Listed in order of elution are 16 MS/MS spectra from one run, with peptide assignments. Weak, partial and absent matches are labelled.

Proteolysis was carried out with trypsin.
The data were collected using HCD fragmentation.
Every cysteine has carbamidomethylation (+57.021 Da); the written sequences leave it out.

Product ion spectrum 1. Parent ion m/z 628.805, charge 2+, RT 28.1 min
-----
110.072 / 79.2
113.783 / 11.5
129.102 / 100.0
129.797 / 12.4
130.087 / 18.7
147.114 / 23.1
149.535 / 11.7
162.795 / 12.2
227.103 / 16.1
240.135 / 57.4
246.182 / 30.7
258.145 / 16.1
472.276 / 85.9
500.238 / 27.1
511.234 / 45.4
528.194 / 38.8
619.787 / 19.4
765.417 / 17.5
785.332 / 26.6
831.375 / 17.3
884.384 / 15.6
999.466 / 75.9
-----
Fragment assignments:
y1-H2O	129.102
y1-NH3	130.087
y1	147.114
internal-EP	227.103
b2-H2O	240.135
y2	246.182
b2	258.145
y4	472.276
y9++	500.238
internal-PADED	528.194
b7	785.332
y7	831.375
y9	999.466
ID: KEPADEDPEVK [99%]
Molecular formula: C53H85N13O22; Calculated mass: 1255.5932 Da; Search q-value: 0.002

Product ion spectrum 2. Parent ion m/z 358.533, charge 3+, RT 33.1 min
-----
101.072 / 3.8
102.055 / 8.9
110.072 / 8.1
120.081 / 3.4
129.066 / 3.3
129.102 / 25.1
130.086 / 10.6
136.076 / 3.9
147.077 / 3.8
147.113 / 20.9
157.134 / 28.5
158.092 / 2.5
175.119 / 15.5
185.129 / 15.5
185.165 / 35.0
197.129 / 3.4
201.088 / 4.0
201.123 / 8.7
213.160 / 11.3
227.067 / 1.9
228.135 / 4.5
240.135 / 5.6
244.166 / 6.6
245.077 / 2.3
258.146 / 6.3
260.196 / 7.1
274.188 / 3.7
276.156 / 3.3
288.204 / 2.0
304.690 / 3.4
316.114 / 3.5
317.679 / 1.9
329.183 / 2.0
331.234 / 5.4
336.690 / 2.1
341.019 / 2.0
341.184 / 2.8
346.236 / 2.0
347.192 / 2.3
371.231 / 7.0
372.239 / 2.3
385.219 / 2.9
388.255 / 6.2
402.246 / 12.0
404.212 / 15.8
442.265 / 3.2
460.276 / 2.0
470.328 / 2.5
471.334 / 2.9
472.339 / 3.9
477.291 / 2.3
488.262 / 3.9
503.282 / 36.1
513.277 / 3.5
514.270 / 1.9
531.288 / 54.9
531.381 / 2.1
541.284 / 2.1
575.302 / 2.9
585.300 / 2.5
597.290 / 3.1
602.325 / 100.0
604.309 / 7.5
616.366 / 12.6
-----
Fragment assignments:
imm Q	101.072
imm E	102.055
y1-H2O	129.102
y1-NH3	130.086
y1	147.113
b2-H2O	240.135
b2	258.146
y2	260.196
y3	331.234
b3	371.231
y4-H2O	442.265
y4	460.276
y5	575.302
b5-NH3	597.290
ID: KELQDEAIK [90%]
Molecular formula: C46H80N12O17; Calculated mass: 1072.5764 Da; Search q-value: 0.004

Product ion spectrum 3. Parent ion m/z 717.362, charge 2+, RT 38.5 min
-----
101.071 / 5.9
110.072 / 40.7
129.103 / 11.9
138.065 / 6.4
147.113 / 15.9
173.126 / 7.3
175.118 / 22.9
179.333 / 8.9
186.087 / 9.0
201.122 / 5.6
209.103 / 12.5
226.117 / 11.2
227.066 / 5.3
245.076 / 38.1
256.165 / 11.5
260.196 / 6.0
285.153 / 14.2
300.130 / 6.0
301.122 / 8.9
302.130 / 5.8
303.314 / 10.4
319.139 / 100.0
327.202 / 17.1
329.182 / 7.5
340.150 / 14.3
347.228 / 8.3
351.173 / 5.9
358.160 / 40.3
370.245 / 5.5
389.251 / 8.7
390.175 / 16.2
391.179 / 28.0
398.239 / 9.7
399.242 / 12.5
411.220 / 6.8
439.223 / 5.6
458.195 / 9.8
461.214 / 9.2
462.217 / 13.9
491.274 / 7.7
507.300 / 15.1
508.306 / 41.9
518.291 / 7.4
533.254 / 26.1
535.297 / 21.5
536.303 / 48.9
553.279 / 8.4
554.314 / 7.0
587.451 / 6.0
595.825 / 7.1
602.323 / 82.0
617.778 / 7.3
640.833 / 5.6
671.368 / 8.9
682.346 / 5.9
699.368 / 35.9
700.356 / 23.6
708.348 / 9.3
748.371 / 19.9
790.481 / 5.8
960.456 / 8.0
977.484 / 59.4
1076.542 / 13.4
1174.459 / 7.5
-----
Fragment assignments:
imm Q	101.071
y1-H2O	129.103
y1	147.113
b2-H2O	227.066
b2	245.076
internal-VTQ	329.182
b3-H2O	340.150
b3	358.160
y3	389.251
b4-H2O	439.223
y4	518.291
prec-H2O++	708.348
y6	748.371
y8-NH3	960.456
y8	977.484
y9	1076.542
ID: EDLVTQTEENKK [99%]
Molecular formula: C59H100N16O25; Calculated mass: 1432.7046 Da; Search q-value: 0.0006

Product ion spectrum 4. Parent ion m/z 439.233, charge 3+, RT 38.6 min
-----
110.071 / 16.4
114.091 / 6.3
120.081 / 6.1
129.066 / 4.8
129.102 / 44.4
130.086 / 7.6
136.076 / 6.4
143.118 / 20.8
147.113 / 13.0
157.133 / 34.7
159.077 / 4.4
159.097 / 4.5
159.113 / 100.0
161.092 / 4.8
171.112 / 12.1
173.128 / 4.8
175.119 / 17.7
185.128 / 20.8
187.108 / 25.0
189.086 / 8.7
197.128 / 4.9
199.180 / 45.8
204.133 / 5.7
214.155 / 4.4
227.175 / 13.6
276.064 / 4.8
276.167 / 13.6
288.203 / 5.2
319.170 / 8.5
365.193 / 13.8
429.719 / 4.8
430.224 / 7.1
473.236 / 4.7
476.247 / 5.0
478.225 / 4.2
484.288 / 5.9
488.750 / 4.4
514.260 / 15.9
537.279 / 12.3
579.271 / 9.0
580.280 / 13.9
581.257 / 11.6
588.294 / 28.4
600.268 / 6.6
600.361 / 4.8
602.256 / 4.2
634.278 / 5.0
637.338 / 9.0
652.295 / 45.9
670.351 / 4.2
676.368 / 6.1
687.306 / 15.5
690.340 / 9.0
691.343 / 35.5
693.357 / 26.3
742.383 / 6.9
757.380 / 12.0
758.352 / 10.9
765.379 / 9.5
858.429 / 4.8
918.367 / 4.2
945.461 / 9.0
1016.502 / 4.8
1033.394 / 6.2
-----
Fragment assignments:
imm H	110.071
y1-H2O	129.102
y1-NH3	130.086
y1	147.113
a2	159.113
b2	187.108
y8++	429.719
y9++	473.236
y4	484.288
y6	670.351
y7	757.380
y8	858.429
y9	945.461
y10	1016.502
ID: SVLASTSADHTVK [99%]
Molecular formula: C55H94N16O21; Calculated mass: 1314.6779 Da; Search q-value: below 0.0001

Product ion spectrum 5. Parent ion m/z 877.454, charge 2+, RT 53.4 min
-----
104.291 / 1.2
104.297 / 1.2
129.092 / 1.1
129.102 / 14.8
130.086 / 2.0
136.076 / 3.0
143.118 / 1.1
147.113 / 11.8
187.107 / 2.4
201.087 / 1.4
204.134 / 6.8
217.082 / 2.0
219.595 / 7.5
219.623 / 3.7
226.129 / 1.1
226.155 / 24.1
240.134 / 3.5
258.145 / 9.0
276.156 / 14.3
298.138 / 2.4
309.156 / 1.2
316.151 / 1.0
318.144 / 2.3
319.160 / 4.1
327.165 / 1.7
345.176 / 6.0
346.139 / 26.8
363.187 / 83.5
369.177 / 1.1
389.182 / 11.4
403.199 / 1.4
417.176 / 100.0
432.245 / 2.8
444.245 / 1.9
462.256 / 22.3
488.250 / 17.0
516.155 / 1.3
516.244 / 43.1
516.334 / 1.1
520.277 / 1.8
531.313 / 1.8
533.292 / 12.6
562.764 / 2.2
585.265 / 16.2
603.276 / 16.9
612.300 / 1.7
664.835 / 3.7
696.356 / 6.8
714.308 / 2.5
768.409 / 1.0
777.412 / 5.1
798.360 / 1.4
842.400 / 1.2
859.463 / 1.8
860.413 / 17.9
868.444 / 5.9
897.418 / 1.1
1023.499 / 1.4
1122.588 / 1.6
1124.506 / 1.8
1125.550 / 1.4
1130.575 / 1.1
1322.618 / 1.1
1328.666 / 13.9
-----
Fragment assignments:
y1-H2O	129.102
y1-NH3	130.086
y1	147.113
y2-NH3	187.107
b2	201.087
y2	204.134
b3	298.138
y3	319.160
y4	432.245
y5	531.313
b11++	562.764
b12++	612.300
y13++	664.835
y15-H2O++	768.409
y15++	777.412
prec-H2O++	868.444
y11	1130.575
y13	1328.666
ID: EAPKPTGEANEVVIDGK [90%]
Molecular formula: C75H124N20O28; Calculated mass: 1752.8894 Da; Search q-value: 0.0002

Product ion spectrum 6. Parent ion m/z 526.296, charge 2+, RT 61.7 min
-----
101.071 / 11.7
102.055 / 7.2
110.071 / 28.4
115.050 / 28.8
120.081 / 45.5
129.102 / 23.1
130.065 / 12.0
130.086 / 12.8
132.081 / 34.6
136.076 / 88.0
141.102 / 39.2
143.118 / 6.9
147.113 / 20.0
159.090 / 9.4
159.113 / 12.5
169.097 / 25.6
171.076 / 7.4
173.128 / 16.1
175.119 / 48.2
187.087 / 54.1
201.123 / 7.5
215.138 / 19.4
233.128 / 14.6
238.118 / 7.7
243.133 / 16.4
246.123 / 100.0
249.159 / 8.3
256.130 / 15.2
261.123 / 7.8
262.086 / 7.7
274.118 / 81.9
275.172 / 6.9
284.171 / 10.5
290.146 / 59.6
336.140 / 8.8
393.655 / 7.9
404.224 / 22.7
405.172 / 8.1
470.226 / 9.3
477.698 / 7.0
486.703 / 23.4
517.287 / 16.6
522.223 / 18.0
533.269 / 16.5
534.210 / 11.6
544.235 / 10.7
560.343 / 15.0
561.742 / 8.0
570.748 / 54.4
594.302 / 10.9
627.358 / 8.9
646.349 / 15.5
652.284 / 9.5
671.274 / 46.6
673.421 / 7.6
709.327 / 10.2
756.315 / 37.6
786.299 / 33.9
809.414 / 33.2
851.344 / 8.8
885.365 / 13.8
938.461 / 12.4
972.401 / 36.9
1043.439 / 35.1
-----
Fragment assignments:
a1	101.071
y1-H2O	129.102
y1-NH3	130.086
imm Y	136.076
y1	147.113
y2	275.172
prec-H2O++	517.287
y5	560.343
y6	673.421
ID: QSYITALQK [90%]
Molecular formula: C47H78N12O15; Calculated mass: 1050.5710 Da; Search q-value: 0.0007

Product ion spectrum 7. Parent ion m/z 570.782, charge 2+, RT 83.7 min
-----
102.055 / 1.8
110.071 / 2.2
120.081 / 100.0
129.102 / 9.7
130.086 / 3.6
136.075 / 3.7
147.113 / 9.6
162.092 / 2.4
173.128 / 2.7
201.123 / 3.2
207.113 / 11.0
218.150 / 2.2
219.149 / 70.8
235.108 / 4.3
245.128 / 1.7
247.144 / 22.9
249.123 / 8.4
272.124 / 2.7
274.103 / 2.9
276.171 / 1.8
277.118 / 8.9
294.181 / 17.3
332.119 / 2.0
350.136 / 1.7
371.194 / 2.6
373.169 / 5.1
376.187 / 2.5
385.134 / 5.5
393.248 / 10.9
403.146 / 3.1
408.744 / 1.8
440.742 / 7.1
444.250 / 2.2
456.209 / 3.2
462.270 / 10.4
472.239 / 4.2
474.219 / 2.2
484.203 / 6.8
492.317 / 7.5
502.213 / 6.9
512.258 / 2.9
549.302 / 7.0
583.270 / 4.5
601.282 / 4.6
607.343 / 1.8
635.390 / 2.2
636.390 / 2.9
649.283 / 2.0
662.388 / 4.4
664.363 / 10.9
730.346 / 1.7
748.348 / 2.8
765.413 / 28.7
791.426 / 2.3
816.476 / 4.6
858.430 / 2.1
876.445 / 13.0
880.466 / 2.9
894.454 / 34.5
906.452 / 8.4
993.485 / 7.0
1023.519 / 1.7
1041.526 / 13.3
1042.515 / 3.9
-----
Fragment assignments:
imm E	102.055
imm F	120.081
y1-H2O	129.102
y1-NH3	130.086
y1	147.113
y2-NH3	201.123
a2	207.113
y2	218.150
b2	235.108
b3-H2O	332.119
b3	350.136
y4	462.270
y5	549.302
y6	662.388
y7	791.426
y8	906.452
y9	993.485
ID: FSDELSPFAK [99%]
Molecular formula: C53H77N11O17; Calculated mass: 1139.5499 Da; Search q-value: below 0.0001

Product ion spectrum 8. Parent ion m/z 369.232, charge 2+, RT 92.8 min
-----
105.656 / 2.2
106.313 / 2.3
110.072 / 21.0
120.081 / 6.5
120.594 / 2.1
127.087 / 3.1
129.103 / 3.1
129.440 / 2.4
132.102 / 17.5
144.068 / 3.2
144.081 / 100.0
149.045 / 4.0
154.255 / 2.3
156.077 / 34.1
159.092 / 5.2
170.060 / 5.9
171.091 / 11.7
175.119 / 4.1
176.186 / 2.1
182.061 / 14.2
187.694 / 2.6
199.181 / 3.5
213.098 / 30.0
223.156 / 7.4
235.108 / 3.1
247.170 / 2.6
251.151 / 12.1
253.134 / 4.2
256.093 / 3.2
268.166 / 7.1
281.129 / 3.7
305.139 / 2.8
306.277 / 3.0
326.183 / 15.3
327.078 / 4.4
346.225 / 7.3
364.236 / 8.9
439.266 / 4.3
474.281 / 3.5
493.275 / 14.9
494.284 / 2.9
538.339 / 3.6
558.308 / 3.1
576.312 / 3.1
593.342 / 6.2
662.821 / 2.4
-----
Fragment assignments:
b3	268.166
ID: GLPLLQP [25%]; GIPLLQP [25%]; something else [50%]

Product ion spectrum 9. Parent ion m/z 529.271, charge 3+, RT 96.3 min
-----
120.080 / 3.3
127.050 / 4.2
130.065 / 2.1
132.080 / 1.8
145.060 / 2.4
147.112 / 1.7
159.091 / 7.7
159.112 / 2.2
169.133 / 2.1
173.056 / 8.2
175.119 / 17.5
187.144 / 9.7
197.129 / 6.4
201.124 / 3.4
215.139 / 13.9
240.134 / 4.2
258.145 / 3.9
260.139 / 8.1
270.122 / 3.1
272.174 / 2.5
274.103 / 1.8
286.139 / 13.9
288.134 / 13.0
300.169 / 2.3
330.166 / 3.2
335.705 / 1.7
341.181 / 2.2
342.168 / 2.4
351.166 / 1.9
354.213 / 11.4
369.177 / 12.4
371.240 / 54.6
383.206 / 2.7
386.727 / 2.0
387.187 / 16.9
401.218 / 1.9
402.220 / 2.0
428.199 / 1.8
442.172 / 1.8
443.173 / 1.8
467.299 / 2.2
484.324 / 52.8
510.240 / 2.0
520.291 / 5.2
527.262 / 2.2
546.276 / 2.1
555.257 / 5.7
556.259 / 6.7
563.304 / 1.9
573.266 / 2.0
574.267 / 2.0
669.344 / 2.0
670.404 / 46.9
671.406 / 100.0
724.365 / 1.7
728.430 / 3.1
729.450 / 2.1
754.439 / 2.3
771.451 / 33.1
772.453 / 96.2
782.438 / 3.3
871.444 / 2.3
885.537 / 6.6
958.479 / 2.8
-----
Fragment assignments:
a2	145.060
b2	173.056
y1	175.119
a3	258.145
b3	286.139
y3-NH3	354.213
y3	371.240
ID: GDLIEIERCEPVR [85%]; something else [15%]
Molecular formula: C66H112N20O23S; Calculated mass: 1584.7930 Da; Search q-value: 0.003; Protein: Interferon-induced protein 44 (IFI44, Q8TCB0); Location: 357-369

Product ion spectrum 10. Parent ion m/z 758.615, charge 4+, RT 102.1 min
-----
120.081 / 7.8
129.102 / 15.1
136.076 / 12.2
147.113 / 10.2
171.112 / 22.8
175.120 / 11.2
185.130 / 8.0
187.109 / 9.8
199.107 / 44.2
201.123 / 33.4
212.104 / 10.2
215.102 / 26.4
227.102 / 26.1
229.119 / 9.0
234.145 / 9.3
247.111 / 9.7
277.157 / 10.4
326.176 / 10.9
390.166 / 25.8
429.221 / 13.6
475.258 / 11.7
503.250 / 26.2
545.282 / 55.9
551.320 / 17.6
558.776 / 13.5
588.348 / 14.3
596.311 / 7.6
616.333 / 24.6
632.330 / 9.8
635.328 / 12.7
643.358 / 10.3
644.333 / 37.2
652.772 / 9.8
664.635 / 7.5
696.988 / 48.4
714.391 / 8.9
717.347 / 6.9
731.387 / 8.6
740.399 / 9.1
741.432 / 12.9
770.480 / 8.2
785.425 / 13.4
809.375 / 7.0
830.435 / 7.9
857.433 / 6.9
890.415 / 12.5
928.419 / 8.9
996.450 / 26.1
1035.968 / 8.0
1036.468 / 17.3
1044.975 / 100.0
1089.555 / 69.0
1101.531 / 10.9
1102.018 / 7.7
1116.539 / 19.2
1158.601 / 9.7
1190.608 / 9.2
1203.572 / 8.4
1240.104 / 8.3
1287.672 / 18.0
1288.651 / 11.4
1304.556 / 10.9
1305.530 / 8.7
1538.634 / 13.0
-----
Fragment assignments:
y1-H2O	129.102
imm Y	136.076
y1	147.113
a2	187.109
b2	215.102
y2	234.145
internal-PEY	390.166
internal-LPEY	503.250
internal-PPDLK	551.320
internal-PEYLL	616.333
y11++	652.772
y17+++	664.635
y18+++	696.988
b6	717.347
b7	830.435
y15++	890.415
y17++	996.450
y18-H2O++	1035.968
y18-NH3++	1036.468
y18++	1044.975
y19++	1101.531
y13	1538.634
ID: VDLPEYLLPPDLKPHPEEENENNDSK [90%]
Molecular formula: C133H203N33O48; Calculated mass: 3030.4458 Da; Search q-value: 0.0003

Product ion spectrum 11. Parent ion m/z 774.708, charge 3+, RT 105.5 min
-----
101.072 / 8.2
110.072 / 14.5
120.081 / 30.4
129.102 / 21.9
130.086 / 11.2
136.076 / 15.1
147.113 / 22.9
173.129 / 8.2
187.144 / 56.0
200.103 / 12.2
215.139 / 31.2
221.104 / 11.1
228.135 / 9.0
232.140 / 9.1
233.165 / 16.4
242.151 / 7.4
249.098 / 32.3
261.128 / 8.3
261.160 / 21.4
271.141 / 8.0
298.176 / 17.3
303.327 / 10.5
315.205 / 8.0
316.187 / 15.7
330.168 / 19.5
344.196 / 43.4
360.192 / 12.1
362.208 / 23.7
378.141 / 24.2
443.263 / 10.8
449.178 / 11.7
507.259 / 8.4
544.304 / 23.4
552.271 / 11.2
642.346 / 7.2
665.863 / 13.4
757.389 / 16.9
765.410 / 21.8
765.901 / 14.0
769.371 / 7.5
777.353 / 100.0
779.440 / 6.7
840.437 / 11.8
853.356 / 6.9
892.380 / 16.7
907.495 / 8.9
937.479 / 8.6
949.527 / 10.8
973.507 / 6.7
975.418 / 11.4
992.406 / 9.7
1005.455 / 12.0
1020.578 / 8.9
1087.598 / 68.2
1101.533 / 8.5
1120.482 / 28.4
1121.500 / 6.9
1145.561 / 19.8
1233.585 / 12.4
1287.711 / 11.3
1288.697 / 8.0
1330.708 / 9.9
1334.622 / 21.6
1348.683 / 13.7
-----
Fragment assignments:
imm Q	101.072
imm H	110.072
imm F	120.081
y1-H2O	129.102
y1-NH3	130.086
y1	147.113
y3++	187.144
a2	221.104
b2	249.098
b3	378.141
b4	449.178
y11++	665.863
b15-NH3++	853.356
y16++	937.479
y8	949.527
b17++	975.418
b9	992.406
y11	1330.708
ID: (pyro)-QHEAGQTEQPFHFDSLNLLK [90%]
Molecular formula: C104H152N28O33; Calculated mass: 2321.1077 Da; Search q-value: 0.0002

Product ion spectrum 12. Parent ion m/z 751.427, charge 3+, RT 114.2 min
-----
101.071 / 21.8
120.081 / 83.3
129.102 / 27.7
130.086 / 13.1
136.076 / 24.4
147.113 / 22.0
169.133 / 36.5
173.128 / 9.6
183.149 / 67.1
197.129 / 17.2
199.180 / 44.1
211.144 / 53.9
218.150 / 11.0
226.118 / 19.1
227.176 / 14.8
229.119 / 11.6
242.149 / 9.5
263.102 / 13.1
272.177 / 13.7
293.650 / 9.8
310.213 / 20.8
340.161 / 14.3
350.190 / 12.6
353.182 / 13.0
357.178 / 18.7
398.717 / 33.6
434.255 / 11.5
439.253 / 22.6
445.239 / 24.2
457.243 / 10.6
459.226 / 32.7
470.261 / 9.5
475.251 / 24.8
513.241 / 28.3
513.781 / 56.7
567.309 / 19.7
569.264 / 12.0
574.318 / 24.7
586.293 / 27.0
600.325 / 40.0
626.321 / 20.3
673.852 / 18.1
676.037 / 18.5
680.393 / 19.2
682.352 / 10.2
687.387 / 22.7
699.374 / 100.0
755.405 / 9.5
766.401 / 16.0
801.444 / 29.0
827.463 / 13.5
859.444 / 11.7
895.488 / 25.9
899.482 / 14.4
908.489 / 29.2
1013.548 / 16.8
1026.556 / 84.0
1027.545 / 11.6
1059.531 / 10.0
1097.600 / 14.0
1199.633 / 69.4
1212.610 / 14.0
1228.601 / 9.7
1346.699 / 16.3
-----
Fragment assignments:
imm Q	101.071
imm F	120.081
y1-H2O	129.102
y1-NH3	130.086
y1	147.113
a2	199.180
b2	227.176
internal-PIV	310.213
internal-VEQ	357.178
internal-PIVE	439.253
y4	445.239
internal-IVEQ	470.261
internal-PIVEQ	567.309
y11++	600.325
y12++	673.852
y18+++	676.037
internal-PIVEQL	680.393
y6	687.387
y16-H2O++	899.482
y16++	908.489
y18++	1013.548
y11	1199.633
y12	1346.699
ID: LLPIVEQLFPSNTINKPNSK [90%]
Molecular formula: C103H170N26O30; Calculated mass: 2251.2576 Da; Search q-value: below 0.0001

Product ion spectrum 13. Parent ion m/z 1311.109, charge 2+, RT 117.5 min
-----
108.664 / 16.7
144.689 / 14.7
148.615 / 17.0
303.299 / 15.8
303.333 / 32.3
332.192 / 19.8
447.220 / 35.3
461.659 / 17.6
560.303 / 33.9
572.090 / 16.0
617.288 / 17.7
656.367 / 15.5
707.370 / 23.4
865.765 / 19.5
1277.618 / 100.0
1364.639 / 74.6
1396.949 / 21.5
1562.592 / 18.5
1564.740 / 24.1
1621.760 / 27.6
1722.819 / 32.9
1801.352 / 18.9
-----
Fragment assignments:
y3	332.192
y4	447.220
y5	560.303
y6	707.370
y11	1277.618
y12	1364.639
y14	1564.740
y15	1621.760
y16	1722.819
ID: YLDTTSSMTGSLSPCAELFIDGQK [90%]
Molecular formula: C112H177N27O41S2; Calculated mass: 2620.2037 Da; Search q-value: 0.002

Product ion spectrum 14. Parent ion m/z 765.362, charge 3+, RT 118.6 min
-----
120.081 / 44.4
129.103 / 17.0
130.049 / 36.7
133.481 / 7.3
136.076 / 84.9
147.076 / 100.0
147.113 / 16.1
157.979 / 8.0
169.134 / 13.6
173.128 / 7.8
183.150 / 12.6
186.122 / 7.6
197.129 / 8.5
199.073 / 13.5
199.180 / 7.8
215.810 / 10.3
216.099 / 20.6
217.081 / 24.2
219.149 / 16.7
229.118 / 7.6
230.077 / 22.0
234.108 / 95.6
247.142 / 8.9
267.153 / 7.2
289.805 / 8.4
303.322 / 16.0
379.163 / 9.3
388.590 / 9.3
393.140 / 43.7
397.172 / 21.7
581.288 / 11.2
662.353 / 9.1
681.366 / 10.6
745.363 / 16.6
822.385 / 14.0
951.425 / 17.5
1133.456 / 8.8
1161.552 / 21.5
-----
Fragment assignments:
imm F	120.081
y1-H2O	129.103
y1	147.113
a2	219.149
b2	247.142
y10++	581.288
y6	662.353
y13++	745.363
y7	822.385
y8	951.425
y10	1161.552
ID: VFNAEEDTLNPLECMGVEVK [90%]
Molecular formula: C98H156N24O35S2; Calculated mass: 2293.0606 Da; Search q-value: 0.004

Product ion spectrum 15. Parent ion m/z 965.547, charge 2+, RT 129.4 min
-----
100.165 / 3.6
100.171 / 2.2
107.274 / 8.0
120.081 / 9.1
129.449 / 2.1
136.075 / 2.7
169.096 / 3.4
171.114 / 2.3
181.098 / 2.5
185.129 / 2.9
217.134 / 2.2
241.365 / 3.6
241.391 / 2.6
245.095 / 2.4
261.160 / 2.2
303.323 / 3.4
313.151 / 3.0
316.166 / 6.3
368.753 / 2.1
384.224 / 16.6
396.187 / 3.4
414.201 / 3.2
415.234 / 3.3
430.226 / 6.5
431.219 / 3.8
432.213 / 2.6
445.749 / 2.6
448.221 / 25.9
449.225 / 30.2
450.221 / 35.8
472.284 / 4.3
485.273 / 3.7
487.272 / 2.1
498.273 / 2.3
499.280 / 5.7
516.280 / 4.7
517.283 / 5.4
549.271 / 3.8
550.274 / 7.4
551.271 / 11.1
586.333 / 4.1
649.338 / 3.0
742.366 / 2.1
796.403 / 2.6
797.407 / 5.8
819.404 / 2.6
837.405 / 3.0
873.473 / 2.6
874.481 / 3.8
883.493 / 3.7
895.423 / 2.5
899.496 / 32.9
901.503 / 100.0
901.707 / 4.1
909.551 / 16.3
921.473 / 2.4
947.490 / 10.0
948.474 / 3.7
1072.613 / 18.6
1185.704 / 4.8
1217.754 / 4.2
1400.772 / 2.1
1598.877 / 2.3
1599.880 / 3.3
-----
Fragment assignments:
imm F	120.081
imm Y	136.075
b2	185.129
y4	472.284
y5	586.333
y15++	873.473
y8	909.551
y9	1072.613
y10	1185.704
y12	1400.772
y14	1598.877
y14 M+1	1599.880
ID: LAFPTNTIYPLLNPSLR [90%]
Molecular formula: C91H144N22O24; Calculated mass: 1929.0724 Da; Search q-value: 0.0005

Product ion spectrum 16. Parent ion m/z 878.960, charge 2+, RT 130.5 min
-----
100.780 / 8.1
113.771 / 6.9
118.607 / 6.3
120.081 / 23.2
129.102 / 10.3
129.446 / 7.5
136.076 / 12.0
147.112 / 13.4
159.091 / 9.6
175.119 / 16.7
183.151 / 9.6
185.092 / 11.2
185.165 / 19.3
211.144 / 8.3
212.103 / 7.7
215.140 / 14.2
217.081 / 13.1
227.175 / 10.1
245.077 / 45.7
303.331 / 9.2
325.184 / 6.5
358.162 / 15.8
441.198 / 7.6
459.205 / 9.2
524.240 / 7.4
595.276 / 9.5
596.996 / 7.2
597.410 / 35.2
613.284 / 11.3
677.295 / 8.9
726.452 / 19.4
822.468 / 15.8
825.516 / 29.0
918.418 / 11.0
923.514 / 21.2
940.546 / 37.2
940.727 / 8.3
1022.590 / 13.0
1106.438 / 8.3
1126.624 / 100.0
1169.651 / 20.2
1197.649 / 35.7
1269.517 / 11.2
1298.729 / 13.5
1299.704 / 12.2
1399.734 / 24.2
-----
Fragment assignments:
imm W	159.091
y1	175.119
internal-PL-CO	183.151
internal-PL	211.144
internal-IT	215.140
a2	217.081
internal-LL	227.175
b2	245.077
b3	358.162
b4-H2O	441.198
b4	459.205
y5	597.410
b6-H2O	613.284
y6	726.452
y7	825.516
y8-NH3	923.514
y8	940.546
y9	1126.624
y10	1197.649
ID: DEITTAWDVEPLLVR [99%]
Molecular formula: C79H125N19O26; Calculated mass: 1755.9043 Da; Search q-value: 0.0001